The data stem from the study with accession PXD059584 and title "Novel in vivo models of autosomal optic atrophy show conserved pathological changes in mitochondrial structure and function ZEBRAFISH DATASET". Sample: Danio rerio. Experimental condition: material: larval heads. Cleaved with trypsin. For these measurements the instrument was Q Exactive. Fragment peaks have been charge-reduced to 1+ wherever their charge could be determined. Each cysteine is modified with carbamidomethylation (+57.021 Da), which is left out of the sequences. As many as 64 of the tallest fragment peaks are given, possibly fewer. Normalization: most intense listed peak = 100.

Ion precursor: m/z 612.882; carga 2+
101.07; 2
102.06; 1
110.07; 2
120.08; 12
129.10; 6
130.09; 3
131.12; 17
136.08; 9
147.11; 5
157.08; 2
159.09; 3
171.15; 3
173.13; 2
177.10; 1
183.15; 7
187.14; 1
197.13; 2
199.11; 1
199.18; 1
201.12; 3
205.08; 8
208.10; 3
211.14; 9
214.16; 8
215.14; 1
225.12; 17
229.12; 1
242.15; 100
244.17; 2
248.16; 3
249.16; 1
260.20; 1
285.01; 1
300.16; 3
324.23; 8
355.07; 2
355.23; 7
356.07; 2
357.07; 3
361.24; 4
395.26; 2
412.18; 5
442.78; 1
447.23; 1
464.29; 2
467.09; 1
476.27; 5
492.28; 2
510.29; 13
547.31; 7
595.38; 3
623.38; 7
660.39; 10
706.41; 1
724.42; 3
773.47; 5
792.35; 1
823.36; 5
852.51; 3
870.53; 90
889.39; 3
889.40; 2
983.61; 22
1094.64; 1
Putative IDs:
#1 IQIPLLADLTK | 99%
Modified residues: none; Molecular formula: C57H101N13O16; Share of listed intensity explained: 76%; Cleavages seen: 9 of 10; Protein match: Thioredoxin-dependent peroxide reductase, mitochondrial (prdx3, Q5BJB9); Position in protein: 151-161; Organism: Danio rerio; Observed mass: 1223.749 Da
Assignments: 101.07 -> immonium Q | 129.10 -> y1-H2O | 130.09 -> y1-NH3 | 147.11 -> y1 | 183.15 -> int(IP-CO) | 187.14 -> int(LT-CO) | 197.13 -> int(LT-H2O) | 201.12 -> int(DL-CO) | 211.14 -> int(IP) | 214.16 -> a2 | 215.14 -> int(LT) | 225.12 -> b2-NH3 | 229.12 -> int(DL) | 242.15 -> b2 | 248.16 -> y2 | 300.16 -> int(LAD) | 324.23 -> int(IPL) | 355.23 -> b3 | 361.24 -> y3 | 395.26 -> int(PLLA) | 476.27 -> y4 | 510.29 -> int(PLLAD) | 547.31 -> y5 | 623.38 -> int(PLLADL) | 660.39 -> y6 | 773.47 -> y7 | 852.51 -> y8-H2O | 870.53 -> y8 | 983.61 -> y9 | 1094.64 -> y10-NH3